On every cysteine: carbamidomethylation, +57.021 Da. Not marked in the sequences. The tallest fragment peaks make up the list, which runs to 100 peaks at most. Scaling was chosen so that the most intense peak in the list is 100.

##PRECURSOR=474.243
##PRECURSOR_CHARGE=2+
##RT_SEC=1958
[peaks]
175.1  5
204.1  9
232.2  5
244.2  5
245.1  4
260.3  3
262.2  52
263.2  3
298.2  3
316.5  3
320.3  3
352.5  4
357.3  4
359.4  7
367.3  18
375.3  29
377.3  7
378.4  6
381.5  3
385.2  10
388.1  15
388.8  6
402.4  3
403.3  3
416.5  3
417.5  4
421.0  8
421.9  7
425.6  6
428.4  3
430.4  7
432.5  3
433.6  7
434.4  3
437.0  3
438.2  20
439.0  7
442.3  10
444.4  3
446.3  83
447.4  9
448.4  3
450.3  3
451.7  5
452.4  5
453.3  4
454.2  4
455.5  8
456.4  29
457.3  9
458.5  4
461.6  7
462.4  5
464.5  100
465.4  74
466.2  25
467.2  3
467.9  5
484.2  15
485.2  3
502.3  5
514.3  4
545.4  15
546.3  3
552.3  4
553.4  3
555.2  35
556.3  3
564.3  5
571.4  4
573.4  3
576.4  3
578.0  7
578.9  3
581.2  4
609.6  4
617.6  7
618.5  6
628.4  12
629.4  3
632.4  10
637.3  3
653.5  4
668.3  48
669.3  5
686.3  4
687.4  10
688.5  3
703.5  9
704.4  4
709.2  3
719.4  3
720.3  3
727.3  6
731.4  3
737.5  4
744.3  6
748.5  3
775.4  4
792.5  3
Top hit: EDASVAISR, probability 0.99
Molecular formula: C38H66N12O16 | Intensity explained: 37% | Bond coverage: 7 of 8 | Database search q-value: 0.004 | From protein: UDP-glucose:glycoprotein glucosyltransferase 1 (CGI_10019410, K1RTD6) | Protein positions: 481-489 | Neutral mass: 946.471 Da | Order not shown by the fragments: E1-D2
Annotation: 175.1 -> y1; 262.2 -> y2; 375.3 -> y3; 446.3 -> y4; 545.4 -> y5; 632.4 -> y6; 703.5 -> y7; 403.3 -> b4; 502.3 -> b5; 573.4 -> b6; 686.3 -> b7; 357.3 -> y3-H2O; 298.2 -> b3-H2O; 385.2 -> b4-H2O; 484.2 -> b5-H2O; 555.2 -> b6-H2O; 668.3 -> b7-H2O; 447.4 -> y4 isotope; 485.2 -> b5-H2O isotope; 546.3 -> y5 isotope; 556.3 -> b6-H2O isotope; 669.3 -> b7-H2O isotope; 704.4 -> y7 isotope

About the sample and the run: Material from Magallana gigas was analysed. Sample conditions: material: gill mitochondria; extract: phosphoprotein-enriched mitochondrial proteins. Digestion protease: trypsin. Fragment ions were generated by CID. The fragment scans are low resolution (about ±0.5 m/z).